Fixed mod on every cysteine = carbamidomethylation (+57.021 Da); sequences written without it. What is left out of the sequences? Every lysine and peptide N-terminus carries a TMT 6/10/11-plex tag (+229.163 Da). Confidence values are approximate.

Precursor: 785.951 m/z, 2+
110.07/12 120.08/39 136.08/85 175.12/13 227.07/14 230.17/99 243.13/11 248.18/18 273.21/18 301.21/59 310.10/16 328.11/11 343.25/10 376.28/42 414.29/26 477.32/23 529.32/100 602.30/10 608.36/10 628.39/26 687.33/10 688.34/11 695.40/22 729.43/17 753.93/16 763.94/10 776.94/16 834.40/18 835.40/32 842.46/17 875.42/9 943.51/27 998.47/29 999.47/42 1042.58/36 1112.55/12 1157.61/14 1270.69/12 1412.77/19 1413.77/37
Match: ALDVTFSMTK (prob. 0.99)
Molecular formula: C65[13C]8H121N13[15N]2O20S | Monoisotopic mass: 1569.8842 Da | Matched intensity: 58% | Bonds covered: 9 of 9 | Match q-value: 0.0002 | Protein: Outer membrane protein assembly factor BamA (bamA, A0A6P1ZCM2) | Organism: Oceanidesulfovibrio marinus | Observed mass: 1569.887 Da | Residues the ladder does not order: none
Assigned peaks:
Imm-F: 120.08
intact tag: 230.17
a1: 273.21
b1: 301.21
y1: 376.28
b2: 414.29
y2: 477.32
b3: 529.32
y3: 608.36
b4: 628.39
y4: 695.40
b5: 729.43
precursor-H2O(2+): 776.94
y5: 842.46
y6: 943.51
y7: 1042.58
y8: 1157.61
y9: 1270.69

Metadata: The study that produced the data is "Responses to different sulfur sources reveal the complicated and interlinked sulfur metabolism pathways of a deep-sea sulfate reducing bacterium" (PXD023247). Sample: Oceanidesulfovibrio marinus. Experimental condition: run type: fraction series; strain: CS1; material: cells. Proteolytic enzyme: trypsin. Peptides were fragmented with HCD and the spectra were recorded on Q Exactive Plus.